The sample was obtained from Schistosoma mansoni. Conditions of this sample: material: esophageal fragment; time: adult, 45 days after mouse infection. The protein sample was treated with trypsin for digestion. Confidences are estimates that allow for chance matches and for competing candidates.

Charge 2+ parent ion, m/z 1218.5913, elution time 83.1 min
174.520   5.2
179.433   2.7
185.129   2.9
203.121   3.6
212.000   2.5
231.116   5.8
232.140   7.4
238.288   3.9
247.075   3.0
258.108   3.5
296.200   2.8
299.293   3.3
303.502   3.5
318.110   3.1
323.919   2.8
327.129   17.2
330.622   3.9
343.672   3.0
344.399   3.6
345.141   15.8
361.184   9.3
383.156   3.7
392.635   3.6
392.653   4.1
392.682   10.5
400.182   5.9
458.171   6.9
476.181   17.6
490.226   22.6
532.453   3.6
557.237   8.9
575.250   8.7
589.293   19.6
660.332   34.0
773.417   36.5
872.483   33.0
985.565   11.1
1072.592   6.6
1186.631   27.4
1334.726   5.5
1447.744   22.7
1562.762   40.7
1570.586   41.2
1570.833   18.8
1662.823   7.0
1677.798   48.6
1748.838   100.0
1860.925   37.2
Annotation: 232.140 y2+ | 361.184 y3+ | 490.226 y4+ | 589.293 y5+ | 660.332 y6+ | 773.417 y7+ | 872.483 y8+ | 985.565 y9+ | 1072.592 y10+ | 1186.631 y11+ | 1447.744 y13+ | 1562.762 y14+ | 1677.798 y15+ | 1748.838 y16+ | 345.141 b4+ | 476.181 b5+ | 575.250 b6+ | 327.129 b4-H2O+ | 458.171 b5-H2O+ | 557.237 b6-H2O+ | 185.129 internal-LA | 203.121 internal-MV-CO | 231.116 internal-MV | 247.075 internal-DM | 258.108 internal-AAD | 318.110 internal-ADM
Match: SAADMVLADDNFNSIVLAVEEGR
Certainty: 0.99
Modifications: none
Calculated mass: 2435.1639 Da
Backbone bonds with an ion: 17 of 22
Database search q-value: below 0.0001
Observed mass: 2435.168 Da